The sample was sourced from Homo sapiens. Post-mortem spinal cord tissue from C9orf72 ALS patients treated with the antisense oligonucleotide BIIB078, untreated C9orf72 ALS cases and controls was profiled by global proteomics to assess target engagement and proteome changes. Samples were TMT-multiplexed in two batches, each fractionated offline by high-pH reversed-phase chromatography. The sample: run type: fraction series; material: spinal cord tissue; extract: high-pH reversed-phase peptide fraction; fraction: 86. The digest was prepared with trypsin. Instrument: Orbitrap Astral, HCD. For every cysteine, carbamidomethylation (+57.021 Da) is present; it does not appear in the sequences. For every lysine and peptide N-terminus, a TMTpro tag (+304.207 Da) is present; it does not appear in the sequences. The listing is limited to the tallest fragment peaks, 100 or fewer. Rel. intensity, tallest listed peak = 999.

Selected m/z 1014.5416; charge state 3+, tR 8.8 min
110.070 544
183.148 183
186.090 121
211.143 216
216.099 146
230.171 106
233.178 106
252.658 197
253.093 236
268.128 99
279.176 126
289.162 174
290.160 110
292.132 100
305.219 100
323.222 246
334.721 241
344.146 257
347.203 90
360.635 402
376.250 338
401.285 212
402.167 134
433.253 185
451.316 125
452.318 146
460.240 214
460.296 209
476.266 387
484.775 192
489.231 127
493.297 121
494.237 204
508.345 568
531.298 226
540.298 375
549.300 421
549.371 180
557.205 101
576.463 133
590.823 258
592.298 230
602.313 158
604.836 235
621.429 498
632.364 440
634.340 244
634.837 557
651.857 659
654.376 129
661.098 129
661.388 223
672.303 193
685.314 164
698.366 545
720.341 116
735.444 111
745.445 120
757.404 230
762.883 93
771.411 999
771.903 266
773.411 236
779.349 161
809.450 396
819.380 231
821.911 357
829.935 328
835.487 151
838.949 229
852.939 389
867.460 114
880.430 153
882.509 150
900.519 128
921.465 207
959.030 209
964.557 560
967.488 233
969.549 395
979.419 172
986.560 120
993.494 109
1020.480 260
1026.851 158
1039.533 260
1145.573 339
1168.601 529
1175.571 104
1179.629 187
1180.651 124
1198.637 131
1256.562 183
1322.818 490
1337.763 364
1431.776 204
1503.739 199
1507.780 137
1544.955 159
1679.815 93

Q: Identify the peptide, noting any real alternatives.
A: AQQIHSQTSQQYPLYDLDLGK
How sure: firm, 99%
Competing matches: none

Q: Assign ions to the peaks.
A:
451.316,y1
508.345,y2
621.429,y3
964.557,y6
1337.763,y9
376.250,b1
632.364,b3
745.445,b4
882.509,b5
969.549,b6
549.300,b7++
1198.637,b8
771.411,b11++
852.939,b12++
1039.533,b15++
433.253,b5-NH3++
476.266,b6-H2O++
540.298,b7-H2O++
1180.651,b8-H2O
590.823,b8-H2O++
634.340,b9-H2O++
634.837,b9-NH3++
698.366,b10-H2O++
762.883,b11-NH3++
344.146,int(DLD)
489.231,int(PLYD)
602.313,int(PLYDL)
110.070,immonium H

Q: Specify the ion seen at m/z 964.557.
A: The peak at m/z 964.557 is y6: the last 6 residues (DLDLGK), charge 1+.